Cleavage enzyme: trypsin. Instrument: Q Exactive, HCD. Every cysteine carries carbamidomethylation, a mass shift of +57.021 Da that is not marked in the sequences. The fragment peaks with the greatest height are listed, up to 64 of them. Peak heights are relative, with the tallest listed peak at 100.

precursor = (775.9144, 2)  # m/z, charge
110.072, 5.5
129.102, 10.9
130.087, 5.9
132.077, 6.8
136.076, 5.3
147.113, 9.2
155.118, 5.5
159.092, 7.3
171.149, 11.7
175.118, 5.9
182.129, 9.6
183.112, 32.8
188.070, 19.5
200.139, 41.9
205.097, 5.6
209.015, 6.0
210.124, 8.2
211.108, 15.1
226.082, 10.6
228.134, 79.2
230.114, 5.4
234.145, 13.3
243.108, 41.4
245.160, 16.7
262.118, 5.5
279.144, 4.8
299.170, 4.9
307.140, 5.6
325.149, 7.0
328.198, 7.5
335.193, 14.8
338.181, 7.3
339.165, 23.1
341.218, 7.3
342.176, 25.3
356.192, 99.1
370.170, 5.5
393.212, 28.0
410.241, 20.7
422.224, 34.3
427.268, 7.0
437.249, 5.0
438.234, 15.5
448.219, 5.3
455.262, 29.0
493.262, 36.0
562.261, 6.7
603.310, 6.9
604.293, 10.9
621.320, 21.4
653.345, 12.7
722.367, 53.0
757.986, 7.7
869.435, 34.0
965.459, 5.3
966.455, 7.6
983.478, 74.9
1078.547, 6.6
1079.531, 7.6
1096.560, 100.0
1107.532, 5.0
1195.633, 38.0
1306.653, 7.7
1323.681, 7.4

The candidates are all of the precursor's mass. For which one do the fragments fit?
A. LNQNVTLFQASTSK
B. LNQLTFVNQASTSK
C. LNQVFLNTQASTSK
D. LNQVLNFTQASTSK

Candidate D. Totals of matched b and y ions: 10 for A, 10 for B, 13 for C and 15 for D.

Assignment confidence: firm
Ion assignments: 129.102 [y(1)-H2O], 130.087 [y(1)-NH3], 147.113 [y(1)], 200.139 [a(2)], 210.124 [b(2)-H2O], 211.108 [b(2)-NH3], 228.134 [b(2)], 230.114 [int. TQ], 234.145 [y(2)], 243.108 [int. NQ], 262.118 [int. NF], 328.198 [a(3)], 335.193 [y(3)], 338.181 [b(3)-H2O], 339.165 [b(3)-NH3], 341.218 [int. QVL], 342.176 [int. NQV], 356.192 [b(3)], 422.224 [y(4)], 427.268 [a(4)], 437.249 [b(4)-H2O], 438.234 [b(4)-NH3], 448.219 [int. FTQA], 455.262 [b(4)], 493.262 [y(5)], 603.310 [y(6)-H2O], 604.293 [y(6)-NH3], 621.320 [y(6)], 653.345 [y(12)-H2O++], 722.367 [y(7)], 869.435 [y(8)], 965.459 [y(9)-H2O], 966.455 [y(9)-NH3], 983.478 [y(9)], 1078.547 [y(10)-H2O], 1079.531 [y(10)-NH3], 1096.560 [y(10)], 1195.633 [y(11)], 1306.653 [y(12)-NH3], 1323.681 [y(12)]